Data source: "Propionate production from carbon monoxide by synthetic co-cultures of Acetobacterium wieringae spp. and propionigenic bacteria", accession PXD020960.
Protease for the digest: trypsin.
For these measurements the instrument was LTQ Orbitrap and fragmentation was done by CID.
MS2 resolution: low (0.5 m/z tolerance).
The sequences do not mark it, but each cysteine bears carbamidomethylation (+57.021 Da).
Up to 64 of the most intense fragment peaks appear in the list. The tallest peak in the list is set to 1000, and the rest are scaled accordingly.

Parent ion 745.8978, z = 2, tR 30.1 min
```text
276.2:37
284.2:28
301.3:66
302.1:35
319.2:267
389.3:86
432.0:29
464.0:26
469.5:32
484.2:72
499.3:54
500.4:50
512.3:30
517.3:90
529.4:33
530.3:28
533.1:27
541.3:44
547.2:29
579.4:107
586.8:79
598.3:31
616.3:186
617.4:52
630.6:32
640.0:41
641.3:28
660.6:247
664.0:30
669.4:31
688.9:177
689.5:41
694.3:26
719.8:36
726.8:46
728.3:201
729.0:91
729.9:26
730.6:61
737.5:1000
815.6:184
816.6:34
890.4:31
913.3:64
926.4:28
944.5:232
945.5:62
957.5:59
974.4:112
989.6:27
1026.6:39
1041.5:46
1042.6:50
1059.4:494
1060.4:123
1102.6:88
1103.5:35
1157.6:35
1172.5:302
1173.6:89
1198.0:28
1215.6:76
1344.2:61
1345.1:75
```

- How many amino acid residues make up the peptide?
  Residue count: 13.

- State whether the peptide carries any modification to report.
  None to report.

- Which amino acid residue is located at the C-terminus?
  That is lysine (K).

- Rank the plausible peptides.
  NGFLDEAKVQLEK
Confidence in the match: 0.99

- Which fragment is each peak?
  276.2 (y(2)); 389.3 (y(3)); 517.3 (y(4)); 616.3 (y(5)); 815.6 (y(7)); 944.5 (y(8)); 1059.4 (y(9)); 1172.5 (y(10)); 660.6 (y(11)^2); 688.9 (y(12)^2); 319.2 (b(3)); 432.0 (b(4)); 547.2 (b(5)); 974.4 (b(9)); 1102.6 (b(10)); 1215.6 (b(11)); 499.3 (y(4)-H2O); 598.3 (y(5)-H2O); 1041.5 (y(9)-H2O); 1042.6 (y(9)-NH3); 301.3 (b(3)-H2O); 957.5 (b(9)-NH3); 617.4 (y(5) isotope); 816.6 (y(7) isotope); 945.5 (y(8) isotope); 1060.4 (y(9) isotope); 1103.5 (b(10) isotope); 1173.6 (y(10) isotope)